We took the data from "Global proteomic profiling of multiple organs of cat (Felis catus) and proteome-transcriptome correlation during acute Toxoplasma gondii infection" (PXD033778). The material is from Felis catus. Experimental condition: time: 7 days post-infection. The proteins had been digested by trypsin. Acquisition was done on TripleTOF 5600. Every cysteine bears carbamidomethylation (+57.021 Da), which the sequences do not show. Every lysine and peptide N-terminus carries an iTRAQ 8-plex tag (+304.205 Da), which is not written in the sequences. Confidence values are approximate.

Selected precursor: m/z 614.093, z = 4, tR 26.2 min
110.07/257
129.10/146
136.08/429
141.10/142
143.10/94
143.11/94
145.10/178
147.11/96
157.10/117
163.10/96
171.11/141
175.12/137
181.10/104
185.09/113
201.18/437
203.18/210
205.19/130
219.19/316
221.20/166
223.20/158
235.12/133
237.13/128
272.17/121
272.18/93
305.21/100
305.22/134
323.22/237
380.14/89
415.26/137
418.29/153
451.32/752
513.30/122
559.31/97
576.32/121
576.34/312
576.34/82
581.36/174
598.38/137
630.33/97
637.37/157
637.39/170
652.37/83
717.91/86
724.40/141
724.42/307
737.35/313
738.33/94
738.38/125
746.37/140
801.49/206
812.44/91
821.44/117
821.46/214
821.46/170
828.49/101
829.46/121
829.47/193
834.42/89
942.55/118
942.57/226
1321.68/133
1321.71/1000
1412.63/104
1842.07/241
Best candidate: RDPGVITYDLPTPSGEK
Confidence in the match: very high, 99%
Theoretical neutral mass: 2452.3423 Da; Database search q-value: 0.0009; Protein match: Valine--tRNA ligase (VARS1, A0ABI7Y7N7); Location: 274-290; Protein's organism: Felis catus; Residues the ladder does not order: R1-D2, P3-V5, T7-D9, P11-T12, G15-E16
Peak labels:
136.08  immonium Y
451.32  y1
513.30  b7-H2O 2+
559.31  b2-NH3
576.34  b2
637.39  y3
717.91  b10 2+
724.42  y4
801.49  a5
812.44  b5-NH3
821.46  y5
829.47  b5
942.57  b6
1321.71  b9